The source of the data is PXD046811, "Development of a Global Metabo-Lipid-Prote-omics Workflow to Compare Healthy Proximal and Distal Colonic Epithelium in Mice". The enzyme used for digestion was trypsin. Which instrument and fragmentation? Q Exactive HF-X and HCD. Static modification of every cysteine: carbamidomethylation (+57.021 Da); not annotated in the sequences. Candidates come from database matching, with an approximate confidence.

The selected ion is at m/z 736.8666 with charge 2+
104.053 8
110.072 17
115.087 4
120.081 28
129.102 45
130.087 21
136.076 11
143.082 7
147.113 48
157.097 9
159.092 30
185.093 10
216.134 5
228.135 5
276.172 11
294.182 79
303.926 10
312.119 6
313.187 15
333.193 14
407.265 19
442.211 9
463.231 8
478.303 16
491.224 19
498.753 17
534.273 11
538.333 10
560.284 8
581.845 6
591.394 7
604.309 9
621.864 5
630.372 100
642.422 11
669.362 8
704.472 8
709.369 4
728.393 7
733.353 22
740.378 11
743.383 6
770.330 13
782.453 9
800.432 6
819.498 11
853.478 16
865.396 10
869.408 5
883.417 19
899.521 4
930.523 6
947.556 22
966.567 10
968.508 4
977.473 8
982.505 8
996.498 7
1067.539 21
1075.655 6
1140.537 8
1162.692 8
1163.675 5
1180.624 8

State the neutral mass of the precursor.
1471.719 Da, obtained as 2 × (m/z − 1.00728).

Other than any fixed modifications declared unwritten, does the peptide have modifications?
Yes, this peptide carries cyclisation to pyroglutamate on the N-terminus.

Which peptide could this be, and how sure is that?
[Gln->pyro-Glu]-QELHLEPFYWK
Estimated probability: 0.99

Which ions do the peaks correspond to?
110.072 -> imm. H, 120.081 -> imm. F, 129.102 -> y1-18, 130.087 -> y1-17, 136.076 -> imm. Y, 147.113 -> y1, 159.092 -> imm. W, 333.193 -> y2, 463.231 -> a4, 491.224 -> b4, 560.284 -> y8^2, 604.309 -> b5, 733.353 -> b6, 740.378 -> y5, 977.473 -> b8, 982.505 -> y7, 1140.537 -> b9

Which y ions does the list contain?
y1, y2, y5, y7 and y8.

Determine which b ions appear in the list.
b4, b5, b6, b8 and b9.

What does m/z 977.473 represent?
m/z 977.473 represents b8, namely the first 8 residues (QELHLEPF), charge 1+.